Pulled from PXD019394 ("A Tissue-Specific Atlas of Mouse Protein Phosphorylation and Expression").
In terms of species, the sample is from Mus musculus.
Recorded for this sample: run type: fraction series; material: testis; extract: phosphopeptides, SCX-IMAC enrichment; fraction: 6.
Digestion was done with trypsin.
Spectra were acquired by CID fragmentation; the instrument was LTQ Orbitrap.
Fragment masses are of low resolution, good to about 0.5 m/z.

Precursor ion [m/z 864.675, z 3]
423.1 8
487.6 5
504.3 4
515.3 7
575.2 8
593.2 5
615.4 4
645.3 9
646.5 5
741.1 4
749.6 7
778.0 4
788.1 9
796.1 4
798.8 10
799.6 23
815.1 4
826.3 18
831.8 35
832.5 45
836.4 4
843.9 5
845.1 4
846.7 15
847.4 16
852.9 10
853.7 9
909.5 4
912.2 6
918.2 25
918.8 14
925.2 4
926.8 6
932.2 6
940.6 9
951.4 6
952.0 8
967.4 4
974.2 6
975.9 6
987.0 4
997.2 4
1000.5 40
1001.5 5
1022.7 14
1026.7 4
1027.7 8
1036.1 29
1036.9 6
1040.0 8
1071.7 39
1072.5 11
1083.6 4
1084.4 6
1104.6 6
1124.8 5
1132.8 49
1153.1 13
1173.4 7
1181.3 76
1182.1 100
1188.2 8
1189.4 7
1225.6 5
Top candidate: TEGYAAFQEDS[Phospho]S[Phospho]GDEAESPSKVK [55%] or TEGYAAFQEDS[Phospho]SGDEAES[Phospho]PSKVK [15%] or TEGYAAFQEDSS[Phospho]GDEAES[Phospho]PSKVK [10%] or TEGYAAFQEDSSGDEAES[Phospho]PS[Phospho]KVK [10%]
Protein: RalA-binding protein 1 (Ralbp1, Q62172); Neutral mass: 2591.003 Da
Fragment assignments, taking the likeliest candidate:
423.1 8 n/a
487.6 5 n/a
504.3 4 b5-H2O
515.3 7 n/a
575.2 8 b6-H2O
593.2 5 b6
615.4 4 n/a
645.3 9 y6
646.5 5 n/a
741.1 4 n/a
749.6 7 n/a
778.0 4 n/a
788.1 9 y21+++
796.1 4 n/a
798.8 10 n/a
799.6 23 n/a
815.1 4 n/a
826.3 18 n/a
831.8 35 n/a
832.5 45 precursor-H3PO4+++
836.4 4 n/a
843.9 5 n/a
845.1 4 n/a
846.7 15 n/a
847.4 16 n/a
852.9 10 n/a
853.7 9 n/a
909.5 4 n/a
912.2 6 n/a
918.2 25 n/a
918.8 14 n/a
925.2 4 n/a
926.8 6 y16++
932.2 6 n/a
940.6 9 n/a
951.4 6 y17-H3PO4++
952.0 8 n/a
967.4 4 n/a
974.2 6 n/a
975.9 6 n/a
987.0 4 y18-H3PO4++
997.2 4 n/a
1000.5 40 y17++
1001.5 5 n/a
1022.7 14 y19-H3PO4++
1026.7 4 n/a
1027.7 8 n/a
1036.1 29 y18++
1036.9 6 n/a
1040.0 8 n/a
1071.7 39 y19++
1072.5 11 n/a
1083.6 4 n/a
1084.4 6 n/a
1104.6 6 n/a
1124.8 5 n/a
1132.8 49 y21-H3PO4++
1153.1 13 y20++
1173.4 7 n/a
1181.3 76 y21++
1182.1 100 n/a
1188.2 8 n/a
1189.4 7 n/a
1225.6 5 n/a